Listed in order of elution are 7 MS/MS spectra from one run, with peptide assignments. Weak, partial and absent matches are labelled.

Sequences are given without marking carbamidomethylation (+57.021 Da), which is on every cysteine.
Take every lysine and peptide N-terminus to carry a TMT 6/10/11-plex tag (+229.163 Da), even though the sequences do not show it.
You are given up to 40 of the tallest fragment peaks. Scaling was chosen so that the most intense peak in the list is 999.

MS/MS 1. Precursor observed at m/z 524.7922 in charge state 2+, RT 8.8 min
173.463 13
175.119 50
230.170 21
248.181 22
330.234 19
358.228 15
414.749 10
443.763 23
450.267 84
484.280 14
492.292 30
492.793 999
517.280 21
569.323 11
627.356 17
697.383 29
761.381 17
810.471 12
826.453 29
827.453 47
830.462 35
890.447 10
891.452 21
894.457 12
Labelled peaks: -
Plausible peptides: no confident match

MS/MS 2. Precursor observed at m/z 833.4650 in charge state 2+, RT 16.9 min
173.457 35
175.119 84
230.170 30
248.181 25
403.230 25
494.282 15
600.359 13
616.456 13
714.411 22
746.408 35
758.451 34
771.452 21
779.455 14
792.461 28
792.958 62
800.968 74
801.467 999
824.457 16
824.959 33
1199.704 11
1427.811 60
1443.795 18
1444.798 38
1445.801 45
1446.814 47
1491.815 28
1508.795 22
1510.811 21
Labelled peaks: 175.12 = y1 | 403.23 = y3 | 746.41 = y6 | 1491.82 = b9 | 1199.70 = b7-CH4SO | 1427.81 = b9-CH4SO | 616.46 = a2 | 801.47 = p-CH4SO++ | 824.46 = p-H2O++ | 824.96 = p-NH3++ | 230.17 = intact tag
Plausible peptides:
* GKM(ox)ETLEIDR - 90%
Mass error: -1.1 ppm
Bonds covered: 3 of 9
Protein: Tektin-2 (TEKT2, Q9UIF3)
Protein's organism: Homo sapiens

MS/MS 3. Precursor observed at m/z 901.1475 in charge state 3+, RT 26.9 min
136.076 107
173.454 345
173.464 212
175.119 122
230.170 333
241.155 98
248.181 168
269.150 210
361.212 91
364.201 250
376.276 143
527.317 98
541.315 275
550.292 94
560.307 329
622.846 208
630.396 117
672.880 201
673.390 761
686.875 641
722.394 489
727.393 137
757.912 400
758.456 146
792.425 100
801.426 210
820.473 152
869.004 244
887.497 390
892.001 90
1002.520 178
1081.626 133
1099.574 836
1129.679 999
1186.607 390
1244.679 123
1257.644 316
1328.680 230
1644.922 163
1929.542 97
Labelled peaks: -
Plausible peptides: no peptide assigned

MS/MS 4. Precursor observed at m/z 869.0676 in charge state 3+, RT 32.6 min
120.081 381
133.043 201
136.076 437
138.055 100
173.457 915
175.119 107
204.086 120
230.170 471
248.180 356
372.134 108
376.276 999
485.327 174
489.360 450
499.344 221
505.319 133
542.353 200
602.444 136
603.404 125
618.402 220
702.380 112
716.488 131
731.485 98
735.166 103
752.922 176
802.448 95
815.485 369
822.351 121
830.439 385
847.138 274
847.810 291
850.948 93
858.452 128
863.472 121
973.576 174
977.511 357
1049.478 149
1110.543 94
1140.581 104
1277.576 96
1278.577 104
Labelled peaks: -
Plausible peptides: unknown

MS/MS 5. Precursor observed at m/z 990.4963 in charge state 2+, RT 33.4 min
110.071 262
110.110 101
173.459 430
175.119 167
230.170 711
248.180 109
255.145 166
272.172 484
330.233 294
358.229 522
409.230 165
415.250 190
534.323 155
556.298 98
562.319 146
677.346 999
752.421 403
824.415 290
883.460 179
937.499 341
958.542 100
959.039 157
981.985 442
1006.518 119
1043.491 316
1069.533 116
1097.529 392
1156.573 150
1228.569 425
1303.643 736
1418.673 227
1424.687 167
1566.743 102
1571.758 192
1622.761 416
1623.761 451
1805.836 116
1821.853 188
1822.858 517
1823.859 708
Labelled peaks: 175.12 = y1 | 272.17 = y2 | 409.23 = y3 | 556.30 = y4 | 752.42 = y6 | 883.46 = y7 | 1043.49 = y8 | 1156.57 = y9 | 1303.64 = y10 | 1418.67 = y11 | 1622.76 = y13 | 358.23 = b1 | 415.25 = b2 | 562.32 = b3 | 677.35 = b4 | 824.42 = b5 | 937.50 = b6 | 1097.53 = b7 | 1228.57 = b8 | 1424.69 = b10 | 1571.76 = b11 | 255.15 = y2-NH3 | 330.23 = a1 | 534.32 = a3 | 1069.53 = a7 | 981.99 = p-NH3++ | 110.07 = imm(H) | 230.17 = intact tag | 1623.76 = y13 13C
Plausible peptides:
* QGFDFLCMPVFHPR - 99%
Mass error: +1.6 ppm
Bonds covered: 12 of 13
Protein: Protein arginine N-methyltransferase 5 (PRMT5, O14744)
Protein's organism: Homo sapiens

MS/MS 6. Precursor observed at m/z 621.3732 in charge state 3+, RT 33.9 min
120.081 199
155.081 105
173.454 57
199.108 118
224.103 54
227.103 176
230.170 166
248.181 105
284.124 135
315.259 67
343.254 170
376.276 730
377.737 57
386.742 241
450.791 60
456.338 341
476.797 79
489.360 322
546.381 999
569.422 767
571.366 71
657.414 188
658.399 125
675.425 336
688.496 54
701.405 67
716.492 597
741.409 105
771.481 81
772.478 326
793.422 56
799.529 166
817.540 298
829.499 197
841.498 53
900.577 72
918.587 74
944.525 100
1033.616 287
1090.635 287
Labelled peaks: 376.28 = y1 | 489.36 = y2 | 546.38 = y3 | 675.43 = y4 | 772.48 = y5 | 386.74 = y5++ | 829.50 = y6 | 944.53 = y7 | 343.25 = b1 | 456.34 = b2 | 569.42 = b3 | 716.49 = b4 | 817.54 = b5 | 918.59 = b6 | 1033.62 = b7 | 1090.64 = b8 | 657.41 = y4-H2O | 658.40 = y4-NH3 | 377.74 = y5-H2O++ | 799.53 = b5-H2O | 900.58 = b6-H2O | 315.26 = a1 | 688.50 = a4 | 155.08 = int. GP | 199.11 = int. PE-CO | 227.10 = int. PE | 284.12 = int. GPE | 120.08 = imm(F) | 230.17 = intact tag
Plausible peptides:
* ILLFTTDGPEGLK - 99%
Mass error: +0.6 ppm
Bonds covered: 12 of 12
Protein: Beta-galactosidase-1-like protein (GLB1L, Q6UWU2)
Protein's organism: Homo sapiens

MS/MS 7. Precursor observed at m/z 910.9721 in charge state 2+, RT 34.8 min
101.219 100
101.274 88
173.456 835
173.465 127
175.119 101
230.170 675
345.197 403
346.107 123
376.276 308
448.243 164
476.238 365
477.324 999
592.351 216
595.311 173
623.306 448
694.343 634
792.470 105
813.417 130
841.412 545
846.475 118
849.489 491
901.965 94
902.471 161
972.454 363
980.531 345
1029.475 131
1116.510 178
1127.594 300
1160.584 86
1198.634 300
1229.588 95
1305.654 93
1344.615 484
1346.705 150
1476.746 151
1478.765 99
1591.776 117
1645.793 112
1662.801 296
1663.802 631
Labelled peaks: 376.28 = y1 | 477.32 = y2 | 592.35 = y3 | 792.47 = y5 | 849.49 = y6 | 980.53 = y7 | 1127.59 = y8 | 1198.63 = y9 | 1476.75 = y11 | 345.20 = b1 | 476.24 = b2 | 623.31 = b3 | 694.34 = b4 | 841.41 = b5 | 972.45 = b6 | 1029.48 = b7 | 1116.51 = b8 | 1229.59 = b9 | 1344.62 = b10 | 448.24 = a2 | 595.31 = a3 | 813.42 = a5 | 901.97 = p-H2O++ | 230.17 = intact tag | 902.47 = p-H2O++ 13C
Plausible peptides:
* DMFAFMGSLDTK - 99%
Mass error: +2.3 ppm
Bonds covered: 11 of 11
Protein: BRISC and BRCA1-A complex member 1 (BABAM1, Q9NWV8)
Protein's organism: Homo sapiens

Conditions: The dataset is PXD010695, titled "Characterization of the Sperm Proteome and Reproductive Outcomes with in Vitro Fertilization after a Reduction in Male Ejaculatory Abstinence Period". The sample under study is from Homo sapiens. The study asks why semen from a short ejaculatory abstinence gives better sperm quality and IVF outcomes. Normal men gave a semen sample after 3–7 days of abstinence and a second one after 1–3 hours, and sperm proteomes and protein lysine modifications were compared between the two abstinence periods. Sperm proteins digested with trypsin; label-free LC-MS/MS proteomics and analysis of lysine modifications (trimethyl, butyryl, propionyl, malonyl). Recorded for this sample: material: sperm from semen; clinical group: normal. enzyme=trypsin. Measured on Orbitrap Fusion (HCD).